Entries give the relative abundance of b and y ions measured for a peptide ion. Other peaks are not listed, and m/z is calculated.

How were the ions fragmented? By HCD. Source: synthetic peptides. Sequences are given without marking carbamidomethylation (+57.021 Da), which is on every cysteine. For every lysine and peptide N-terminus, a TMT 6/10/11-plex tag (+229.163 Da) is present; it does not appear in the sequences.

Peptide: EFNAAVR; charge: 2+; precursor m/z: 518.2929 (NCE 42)
175.119 : 10000 y1
274.187 : 600 y2
359.213 : 2700 b1
416.262 : 900 y4
506.281 : 1801 b2
530.305 : 700 y5
620.324 : 5000 b3
677.373 : 2400 y6
691.361 : 5801 b4
762.398 : 3999 b5

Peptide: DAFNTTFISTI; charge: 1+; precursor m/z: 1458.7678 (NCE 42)
345.197 : 10000 b1
416.234 : 6699 b2
563.303 : 3999 b3
580.334 : 200 y5
677.346 : 4600 b4
778.393 : 1801 b5
879.441 : 900 b6
1026.509 : 100 b7

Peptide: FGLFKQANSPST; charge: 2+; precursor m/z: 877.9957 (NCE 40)
120.066 : 300 y1
207.098 : 1600 y2
304.150 : 4800 y3
377.239 : 6299 b1
391.182 : 1100 y4
434.260 : 8701 b2
547.344 : 10000 b3
590.368 : 7598 b6++
625.887 : 3601 b7++
682.908 : 7900 b8++
694.413 : 5601 b4
726.424 : 1400 b9++
818.467 : 1100 b11++
1051.670 : 1000 b5
1061.579 : 500 y8
1179.729 : 1000 b6
1364.809 : 900 b8

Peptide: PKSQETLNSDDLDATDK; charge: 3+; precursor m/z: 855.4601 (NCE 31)
342.744 : 500 b2++
376.276 : 4700 y1
386.260 : 300 b3++
450.289 : 600 b4++
491.303 : 1600 y2
514.811 : 2600 b5++
565.335 : 3501 b6++
592.350 : 3101 y3
621.877 : 4299 b7++
661.817 : 100 y10++
663.387 : 5298 y4
678.898 : 4800 b8++
684.481 : 200 b2
722.414 : 2000 b9++
778.414 : 4800 y5
779.927 : 5298 b10++
837.441 : 10000 b11++
891.498 : 3201 y6
893.983 : 3501 b12++
899.571 : 300 b4
951.496 : 7500 b13++
987.015 : 2200 b14++
1006.525 : 2500 y7
1028.614 : 700 b5
1037.539 : 700 b15++
1095.052 : 2700 b16++
1119.579 : 200 y16++
1121.552 : 1500 y8
1129.662 : 600 b6
1208.584 : 2000 y9
1242.746 : 700 b7
1322.627 : 1899 y10
1356.789 : 400 b8
1435.711 : 400 y11
1536.759 : 400 y12
1558.848 : 100 b10
1665.802 : 100 y13
1673.875 : 200 b11

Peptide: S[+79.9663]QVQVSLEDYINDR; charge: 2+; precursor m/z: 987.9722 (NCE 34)
175.119 : 6899 y1
290.146 : 700 y2
397.169 : 2400 b1
404.189 : 1000 y3
517.273 : 700 y4
525.227 : 600 b2
624.296 : 2500 b3
680.336 : 10000 y5
752.354 : 1899 b4
795.363 : 1801 y6
851.423 : 2400 b5
924.406 : 1000 y7
1037.490 : 900 y8
1124.522 : 2300 y9
1180.581 : 300 b8
1223.590 : 1300 y10
1295.608 : 700 b9
1351.649 : 1200 y11
1450.717 : 600 y12
1578.776 : 300 y13